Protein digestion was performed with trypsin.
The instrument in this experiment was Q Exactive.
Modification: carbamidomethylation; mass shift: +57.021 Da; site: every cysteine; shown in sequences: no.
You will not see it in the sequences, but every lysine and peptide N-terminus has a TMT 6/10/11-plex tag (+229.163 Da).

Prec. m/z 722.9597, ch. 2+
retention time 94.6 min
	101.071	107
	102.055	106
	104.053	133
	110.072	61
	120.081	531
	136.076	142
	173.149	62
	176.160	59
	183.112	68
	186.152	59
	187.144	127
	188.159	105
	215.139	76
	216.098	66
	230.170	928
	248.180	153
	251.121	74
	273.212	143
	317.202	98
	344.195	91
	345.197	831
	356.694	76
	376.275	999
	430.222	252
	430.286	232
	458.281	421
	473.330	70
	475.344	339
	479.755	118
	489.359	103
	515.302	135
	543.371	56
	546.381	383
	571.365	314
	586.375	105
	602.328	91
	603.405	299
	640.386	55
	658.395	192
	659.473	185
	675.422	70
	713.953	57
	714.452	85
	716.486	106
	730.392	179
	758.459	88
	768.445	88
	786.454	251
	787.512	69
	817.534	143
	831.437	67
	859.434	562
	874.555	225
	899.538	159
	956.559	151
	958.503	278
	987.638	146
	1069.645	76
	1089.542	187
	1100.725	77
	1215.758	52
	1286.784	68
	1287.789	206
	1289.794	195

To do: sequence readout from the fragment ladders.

The precursor is at m/z 722.9597, its charge is 2+, and its neutral mass is 1443.905 Da.

y-ion ladder, read starting at the C-terminus, from H2O plus a proton (19.018):
y1 376.275: +357.257 = K(+229.16)
y2 489.359: +113.084 = L/I
y3 546.381: +57.022 = G
y ion 874.555: +328.174 = an unresolved gap
y ion 987.638: +113.083 = L/I
y ion 1100.725: +113.087 = L/I
From the final y ion to the whole peptide (MH+): 344.19 = D with the terminal +229.16

b ladder, read from the N-terminal end, beginning with a proton (1.007):
b1 345.197: +344.190 = D with the terminal +229.16
b2 458.281: +113.084 = L/I
b3 571.365: +113.084 = L/I
b4 658.395: +87.030 = S
b5 786.454: +128.059 = Q
b6 899.538: +113.084 = L/I
b7 956.559: +57.021 = G
b8 1069.645: +113.086 = L/I
The last b ion falls 357.26 short of MH+ minus water, which corresponds to K(+229.16)

The peptide comes out as DILSQLGIK, calculated mass 1443.907 Da. Caveat: nothing in these steps tells L from I.

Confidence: secure
Fragment annotation: y_1 376.275 | y_2 489.359 | y_3 546.381 | y_6 874.555 | y_7 987.638 | y_8 1100.725 | b_1 345.197 | b_2 458.281 | b_3 571.365 | b_4 658.395 | b_5 786.454 | b_6 899.538 | b_7 956.559 | b_8 1069.645 | b_4-18 640.386 | b_5-18 768.445 | a_1 317.202 | a_2 430.286 | a_3 543.371 | a_5 758.459 | prec-18(2+) 713.953 | prec-17(2+) 714.452 | internal SQ 216.098 | imm Q 101.071 | cleaved tag 230.170
Probable second peptide in the scan: SPTSQEVMFLTIQVK (3+, m/z 722.75): y_2 475.344 | b_3 515.302 | y_3 603.405 | y_4 716.486 | b_5 730.392 | y_5 817.534 | b_6 859.434 | b_7 958.503 | b_8 1089.542